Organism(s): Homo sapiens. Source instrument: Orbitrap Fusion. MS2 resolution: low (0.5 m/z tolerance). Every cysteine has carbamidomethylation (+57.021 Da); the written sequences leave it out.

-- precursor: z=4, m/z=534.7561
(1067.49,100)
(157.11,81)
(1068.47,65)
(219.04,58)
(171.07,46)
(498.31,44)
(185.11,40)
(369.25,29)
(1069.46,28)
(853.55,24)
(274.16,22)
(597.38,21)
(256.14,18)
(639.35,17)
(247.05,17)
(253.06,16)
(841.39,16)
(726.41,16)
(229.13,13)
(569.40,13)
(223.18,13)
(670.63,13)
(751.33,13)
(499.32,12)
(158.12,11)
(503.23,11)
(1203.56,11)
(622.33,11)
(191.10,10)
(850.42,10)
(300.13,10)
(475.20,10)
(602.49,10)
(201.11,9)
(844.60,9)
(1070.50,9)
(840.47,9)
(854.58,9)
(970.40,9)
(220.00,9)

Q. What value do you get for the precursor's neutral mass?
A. In daltons, 2134.995, from (m/z − 1.00728) × 4.

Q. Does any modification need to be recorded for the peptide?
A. Yes, a heavy SILAC label on K9 and a heavy SILAC label on R18.

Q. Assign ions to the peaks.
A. 256.14 = y2; 369.25 = y3; 498.31 = y4; 597.38 = y5; 726.41 = y6; 841.39 = y7; 970.40 = y8; 1067.49 = y9; 1203.56 = y10; 602.49 = y10++; 853.55 = y14++; 569.40 = y14+++; 300.13 = b3; 844.60 = y14-H2O++; 639.35 = b11-H2O++; 157.11 = a2; 185.11 = y1 or b2; 499.32 = y4 isotope; 1068.47 = y9 isotope

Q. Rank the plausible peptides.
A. ALDMSYDHK(+8.01)PEDEVELAR(+10.01) 0.99

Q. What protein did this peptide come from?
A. Protein phosphatase 1G (PPM1G, O15355), residues 359 to 376.

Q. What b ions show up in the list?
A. b3.